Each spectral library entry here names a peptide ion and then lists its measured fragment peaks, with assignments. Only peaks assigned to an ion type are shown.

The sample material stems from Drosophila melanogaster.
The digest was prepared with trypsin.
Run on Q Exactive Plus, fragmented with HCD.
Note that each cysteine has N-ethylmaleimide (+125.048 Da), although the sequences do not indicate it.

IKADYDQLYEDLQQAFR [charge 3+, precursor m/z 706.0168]
175.119   365 [y1];
201.124   250 [DL-28 internal];
229.119   108 [DL internal];
242.150   106 [QL internal];
244.094   115 [DQ internal];
265.119   120 [YE-28 internal];
293.114   173 [YE internal];
322.188   366 [y2];
393.226   391 [y3];
408.141   177 [YED internal];
417.704   102 [b7^2+];
504.256   98 [y4-17];
521.284   709 [y4];
632.314   196 [y5-17];
649.342   999 [y5];
677.812   134 [b11^2+];
762.427   425 [y6];
834.398   648 [b7];
860.431   125 [y7-17];
877.454   869 [y7];
930.462   106 [b8-17];
947.484   758 [b8];
988.487   108 [y8-18];
989.469   99 [y8-17];
1006.496   942 [y8];
1110.550   205 [b9];
1169.560   552 [y9];
1354.619   273 [b11]
Estimated confidence: 99%